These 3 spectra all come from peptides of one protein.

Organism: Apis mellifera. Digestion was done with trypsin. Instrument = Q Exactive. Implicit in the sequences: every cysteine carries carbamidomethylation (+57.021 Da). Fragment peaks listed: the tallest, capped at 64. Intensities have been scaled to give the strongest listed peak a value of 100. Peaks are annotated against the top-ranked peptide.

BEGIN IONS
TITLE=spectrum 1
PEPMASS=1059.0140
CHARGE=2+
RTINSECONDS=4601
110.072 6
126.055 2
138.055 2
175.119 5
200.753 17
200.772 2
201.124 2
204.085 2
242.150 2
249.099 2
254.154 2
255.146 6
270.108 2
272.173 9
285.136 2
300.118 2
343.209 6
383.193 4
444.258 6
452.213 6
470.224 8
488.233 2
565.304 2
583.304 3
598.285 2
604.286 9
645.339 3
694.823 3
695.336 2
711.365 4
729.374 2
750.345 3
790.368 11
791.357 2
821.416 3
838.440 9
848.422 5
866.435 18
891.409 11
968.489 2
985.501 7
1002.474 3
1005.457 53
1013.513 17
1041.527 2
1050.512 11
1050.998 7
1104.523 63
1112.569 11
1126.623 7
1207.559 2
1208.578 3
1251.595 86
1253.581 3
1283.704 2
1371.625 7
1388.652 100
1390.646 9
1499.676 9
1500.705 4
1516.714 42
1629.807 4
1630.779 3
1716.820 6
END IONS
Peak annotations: 175.119 y1 +R; 272.173 y2 +P; 343.209 y3 +A; 444.258 y4 +T; 604.286 y5 +C; 790.368 y6 +W; 891.409 y7 +T; 1005.457 y8 +N; 1104.523 y9 +V; 1251.595 y10 +F; 1388.652 y11 +H; 694.823 y11++; 1516.714 y12 +Q; 1629.807 y13 +L; 1716.820 y14 +S; 1002.474 y17++ +GTE; 488.233 b5; 729.374 b7 +LQ; 866.435 b8 +H; 1013.513 b9 +F; 1112.569 b10 +V; 255.146 y2-NH3; 1371.625 y11-NH3; 1499.676 y12-NH3; 750.345 y12-NH3++; 254.154 b3-H2O; 383.193 b4-H2O; 470.224 b5-H2O; 583.304 b6-H2O; 711.365 b7-H2O; 848.422 b8-H2O; 838.440 a8; 1050.512 prec-NH3++; 201.124 int(SL); 242.150 int(LQ); 285.136 int(HF); 110.072 imm. H
Rank 1: IGTESLQHFVNTWCTAPR
How sure: confident, 99%

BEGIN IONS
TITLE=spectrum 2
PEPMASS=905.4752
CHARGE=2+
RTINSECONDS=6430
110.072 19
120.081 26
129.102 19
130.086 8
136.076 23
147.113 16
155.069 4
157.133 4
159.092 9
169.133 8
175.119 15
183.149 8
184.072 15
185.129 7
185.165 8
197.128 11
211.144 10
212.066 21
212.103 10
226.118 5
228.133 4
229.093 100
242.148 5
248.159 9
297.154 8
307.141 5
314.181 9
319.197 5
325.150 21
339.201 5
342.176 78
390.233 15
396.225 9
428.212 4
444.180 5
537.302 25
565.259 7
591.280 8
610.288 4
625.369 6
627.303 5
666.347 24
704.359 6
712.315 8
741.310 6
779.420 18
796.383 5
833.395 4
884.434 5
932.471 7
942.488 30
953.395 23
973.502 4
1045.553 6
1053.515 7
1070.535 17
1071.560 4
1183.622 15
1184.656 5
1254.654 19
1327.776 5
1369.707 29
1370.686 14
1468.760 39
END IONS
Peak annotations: 147.113 y1 +K; 248.159 y2 +T; 319.197 y3 +A; 390.233 y4 +A; 537.302 y5 +F; 666.347 y6 +E; 779.420 y7 +L; 942.488 y8 +Y; 1070.535 y9 +Q; 1183.622 y10 +L; 1254.654 y11 +A; 1369.707 y12 +D; 1468.760 y13 +V; 229.093 b2 +NN; 342.176 b3 +L; 627.303 b6 +VDA; 129.102 y1-H2O; 130.086 y1-NH3; 1053.515 y9-NH3; 212.066 b2-NH3; 325.150 b3-NH3; 610.288 b6-NH3; 314.181 a3; 157.133 int(AL-CO); 185.129 int(AL); 228.133 int(NL); 242.148 int(LQ); 428.212 int(DALQ); 120.081 imm. F; 136.076 imm. Y
Rank 1: NNLVDALQYLEFAATK
How sure: confident, 99%

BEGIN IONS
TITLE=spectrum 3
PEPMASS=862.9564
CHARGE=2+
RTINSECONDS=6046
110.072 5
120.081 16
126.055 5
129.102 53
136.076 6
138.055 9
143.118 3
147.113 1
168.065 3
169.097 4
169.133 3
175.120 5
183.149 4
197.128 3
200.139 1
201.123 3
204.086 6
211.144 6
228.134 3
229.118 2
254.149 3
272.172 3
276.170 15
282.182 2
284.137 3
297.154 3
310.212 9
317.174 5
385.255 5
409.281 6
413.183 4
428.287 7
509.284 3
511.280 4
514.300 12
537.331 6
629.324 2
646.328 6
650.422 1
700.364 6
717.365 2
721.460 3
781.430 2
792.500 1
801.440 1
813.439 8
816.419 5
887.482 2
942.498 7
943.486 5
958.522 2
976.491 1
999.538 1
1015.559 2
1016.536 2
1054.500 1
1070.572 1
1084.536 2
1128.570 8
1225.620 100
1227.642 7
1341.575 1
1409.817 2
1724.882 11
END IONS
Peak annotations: 175.120 y1 +R; 272.172 y2 +P; 385.255 y3 +L; 514.300 y4 +E; 629.324 y5 +D; 700.364 y6 +A; 813.439 y7 +I; 942.498 y8 +E; 1128.570 y9 +W; 1225.620 y10 +P; 197.128 a2; 183.149 int(LP-CO); 211.144 int(LP); 276.170 int(FK); 284.137 int(PW); 413.183 int(PWE); 120.081 imm. F
Rank 1: [-17.0265]-QIFKPWEIADELPR
How sure: confident, 99%

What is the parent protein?
Cytochrome b-c1 complex subunit 2, mitochondrial (552671, A0A7M7R8Q3).

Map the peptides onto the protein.
NNLVDALQYLEFAATK (122-137), QIFKPWEIADELPR (138-151), IGTESLQHFVNTWCTAPR (192-209).

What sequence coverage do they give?
Covered residues: 48/442 (11%).